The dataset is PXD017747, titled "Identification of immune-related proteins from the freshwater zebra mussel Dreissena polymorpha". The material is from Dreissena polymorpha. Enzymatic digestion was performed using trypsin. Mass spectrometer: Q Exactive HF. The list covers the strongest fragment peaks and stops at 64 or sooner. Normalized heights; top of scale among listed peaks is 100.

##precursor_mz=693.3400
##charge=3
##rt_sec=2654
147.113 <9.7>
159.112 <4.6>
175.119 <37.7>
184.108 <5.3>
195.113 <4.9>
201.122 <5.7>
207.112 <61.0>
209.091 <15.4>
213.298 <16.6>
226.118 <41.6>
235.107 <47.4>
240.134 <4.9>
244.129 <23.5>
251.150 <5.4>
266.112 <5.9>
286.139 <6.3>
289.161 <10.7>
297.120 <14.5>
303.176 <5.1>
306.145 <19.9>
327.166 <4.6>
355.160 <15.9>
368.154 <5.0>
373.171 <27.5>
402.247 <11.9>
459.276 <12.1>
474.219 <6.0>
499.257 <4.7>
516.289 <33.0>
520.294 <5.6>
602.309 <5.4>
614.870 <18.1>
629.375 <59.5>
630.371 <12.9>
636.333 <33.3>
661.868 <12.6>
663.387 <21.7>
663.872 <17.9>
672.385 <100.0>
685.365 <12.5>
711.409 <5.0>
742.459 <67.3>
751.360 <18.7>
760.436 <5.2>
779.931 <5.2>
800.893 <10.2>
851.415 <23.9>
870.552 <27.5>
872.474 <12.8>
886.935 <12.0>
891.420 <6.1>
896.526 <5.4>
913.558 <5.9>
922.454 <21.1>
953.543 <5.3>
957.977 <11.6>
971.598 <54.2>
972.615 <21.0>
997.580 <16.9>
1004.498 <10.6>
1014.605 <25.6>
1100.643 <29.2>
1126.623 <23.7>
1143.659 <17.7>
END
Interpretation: YAAATVDDLHLYNGDRQR
Confidence: 99%
Elemental formula: C89H136N28O30
Theoretical neutral mass: 2076.9977 Da
Mass error: +0.2 ppm
Explained intensity: 31%
Bond coverage: 10 of 17
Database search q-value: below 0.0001
Taxon: Dreissena polymorpha
Neutral mass: 2076.998 Da
Order taken from the database: L9-D15
Marked peaks:
y1	175.119
y2	303.176
y3	459.276
y10++	636.333
y12++	751.360
y13++	800.893
y14++	851.415
y15++	886.935
y16++	922.454
y17++	957.977
b2	235.107
b3	306.145
a2	207.112
int AAT-H2O	226.118
int AAT	244.129